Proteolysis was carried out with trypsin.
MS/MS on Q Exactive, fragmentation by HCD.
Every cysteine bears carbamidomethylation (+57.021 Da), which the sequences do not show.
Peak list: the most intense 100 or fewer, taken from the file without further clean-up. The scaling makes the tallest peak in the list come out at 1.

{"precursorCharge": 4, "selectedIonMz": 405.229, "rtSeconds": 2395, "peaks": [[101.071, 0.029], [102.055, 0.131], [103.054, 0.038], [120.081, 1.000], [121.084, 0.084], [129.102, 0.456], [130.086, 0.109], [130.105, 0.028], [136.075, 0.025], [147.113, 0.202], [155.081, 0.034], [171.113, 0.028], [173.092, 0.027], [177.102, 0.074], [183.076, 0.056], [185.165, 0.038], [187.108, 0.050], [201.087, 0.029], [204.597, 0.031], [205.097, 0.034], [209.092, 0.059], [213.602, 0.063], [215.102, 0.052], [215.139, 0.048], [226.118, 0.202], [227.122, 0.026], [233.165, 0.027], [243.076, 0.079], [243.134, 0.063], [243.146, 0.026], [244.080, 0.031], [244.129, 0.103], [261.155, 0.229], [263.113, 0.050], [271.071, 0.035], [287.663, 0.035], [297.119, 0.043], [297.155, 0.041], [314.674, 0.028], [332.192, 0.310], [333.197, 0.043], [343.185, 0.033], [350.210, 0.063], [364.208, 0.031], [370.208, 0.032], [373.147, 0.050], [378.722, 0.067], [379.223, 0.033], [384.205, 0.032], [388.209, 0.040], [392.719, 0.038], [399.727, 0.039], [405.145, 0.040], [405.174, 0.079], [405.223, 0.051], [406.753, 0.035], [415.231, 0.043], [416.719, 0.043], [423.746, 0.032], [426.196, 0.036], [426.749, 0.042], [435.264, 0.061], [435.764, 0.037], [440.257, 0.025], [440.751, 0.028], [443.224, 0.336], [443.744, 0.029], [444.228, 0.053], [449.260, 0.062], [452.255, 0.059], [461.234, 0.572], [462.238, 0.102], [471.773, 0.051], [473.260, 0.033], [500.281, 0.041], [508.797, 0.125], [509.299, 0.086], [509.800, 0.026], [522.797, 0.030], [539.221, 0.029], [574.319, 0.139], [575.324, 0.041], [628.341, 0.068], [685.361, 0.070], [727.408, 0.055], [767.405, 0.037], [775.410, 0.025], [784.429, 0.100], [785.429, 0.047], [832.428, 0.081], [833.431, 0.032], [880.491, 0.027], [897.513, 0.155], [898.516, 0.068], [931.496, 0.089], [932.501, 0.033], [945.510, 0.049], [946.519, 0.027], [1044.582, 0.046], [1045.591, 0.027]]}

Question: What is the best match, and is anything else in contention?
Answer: KKQQDVLGFLEANK - very high, 99%

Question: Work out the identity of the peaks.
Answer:
101.07,Imm-Q
102.06,Imm-E
120.08,Imm-F
121.08,Imm-F+i
129.10,b2²⁺
130.09,y1-NH3
147.11,y1
171.11,internal-LG
173.09,internal-EA-CO
177.10,internal-GF-CO
183.08,internal-EA-H2O
187.11,internal-DV-CO
201.09,internal-EA
205.10,internal-GF
215.10,internal-DV
215.14,internal-LE-CO
243.13,internal-LE
243.15,y2-H2O
244.13,y2-NH3
261.16,y2
287.66,y5²⁺
314.67,b5²⁺
332.19,y3
333.20,y3+i
364.21,b6²⁺
440.26,b8-H2O²⁺
440.75,b8-NH3²⁺
443.22,y4-H2O
444.23,y4-H2O+i
449.26,b8²⁺
461.23,y4
462.24,y4+i
522.80,b9²⁺
574.32,y5
575.32,y5+i
628.34,b5
727.41,b6
880.49,b8-NH3
897.51,b8
898.52,b8+i
1044.58,b9
1045.59,b9+i

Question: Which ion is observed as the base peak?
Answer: m/z 120.081 is due to Imm-F, that is, the immonium ion of phenylalanine.